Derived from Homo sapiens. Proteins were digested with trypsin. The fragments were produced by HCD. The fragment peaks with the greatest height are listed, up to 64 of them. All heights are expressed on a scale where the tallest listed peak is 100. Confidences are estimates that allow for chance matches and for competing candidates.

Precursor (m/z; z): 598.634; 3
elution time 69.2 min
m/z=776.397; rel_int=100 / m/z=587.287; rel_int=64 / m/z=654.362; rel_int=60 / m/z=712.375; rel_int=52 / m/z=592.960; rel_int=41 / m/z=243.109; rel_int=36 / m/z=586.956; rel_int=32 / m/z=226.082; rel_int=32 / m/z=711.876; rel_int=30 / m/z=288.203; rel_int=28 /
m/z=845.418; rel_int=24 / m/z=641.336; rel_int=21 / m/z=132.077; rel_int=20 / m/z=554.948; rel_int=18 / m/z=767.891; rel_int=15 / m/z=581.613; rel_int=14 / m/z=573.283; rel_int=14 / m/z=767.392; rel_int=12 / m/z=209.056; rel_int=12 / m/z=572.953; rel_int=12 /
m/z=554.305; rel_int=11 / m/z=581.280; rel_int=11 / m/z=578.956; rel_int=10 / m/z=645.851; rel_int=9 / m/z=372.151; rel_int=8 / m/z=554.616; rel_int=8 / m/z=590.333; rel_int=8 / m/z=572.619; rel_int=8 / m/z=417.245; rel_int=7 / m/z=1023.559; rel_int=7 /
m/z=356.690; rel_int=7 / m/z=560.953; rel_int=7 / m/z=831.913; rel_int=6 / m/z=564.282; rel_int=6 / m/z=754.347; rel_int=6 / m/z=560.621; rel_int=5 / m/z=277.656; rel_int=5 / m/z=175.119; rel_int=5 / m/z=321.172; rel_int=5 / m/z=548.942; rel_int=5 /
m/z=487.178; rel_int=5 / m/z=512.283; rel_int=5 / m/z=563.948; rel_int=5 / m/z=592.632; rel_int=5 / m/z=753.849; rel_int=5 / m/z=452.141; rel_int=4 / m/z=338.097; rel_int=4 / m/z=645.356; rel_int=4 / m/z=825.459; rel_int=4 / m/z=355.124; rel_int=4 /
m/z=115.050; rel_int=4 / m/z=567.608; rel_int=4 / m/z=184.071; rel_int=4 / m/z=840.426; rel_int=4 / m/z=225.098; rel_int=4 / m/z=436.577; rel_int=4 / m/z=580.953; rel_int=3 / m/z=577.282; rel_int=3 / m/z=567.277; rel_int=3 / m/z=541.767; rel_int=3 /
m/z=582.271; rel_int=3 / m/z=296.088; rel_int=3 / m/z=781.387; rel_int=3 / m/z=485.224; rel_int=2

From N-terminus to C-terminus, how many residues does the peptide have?
Length: 15 residues.

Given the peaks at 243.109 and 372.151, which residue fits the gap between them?
It works out to 129.042, which fits glutamate (E) (residue mass 129.043).

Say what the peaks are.
776.397 y13++
654.362 y11++
712.375 y6
592.960 parent-NH3+++
243.109 b2
226.082 b2-NH3
711.876 y12++
288.203 y2
641.336 y5
767.891 y13-NH3++
767.392 y13-H2O++
554.305 y4
645.851 y11-NH3++
372.151 b3
590.333 y10++
417.245 y3
1023.559 y9
356.690 y6++
560.953 y14+++ isotope
831.913 y14-NH3++
754.347 b13++ isotope
560.621 y14+++
277.656 y4++
175.119 y1
321.172 y5++
487.178 b4
512.283 y9++
592.632 parent-H2O+++
753.849 b13++
645.356 y11-H2O++
825.459 y7
355.124 b3-NH3
840.426 y14++
225.098 b2-H2O
577.282 b10++
541.767 b9++
485.224 b8++

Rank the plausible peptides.
NQEDQRPTIASHELR
Conf.: 99%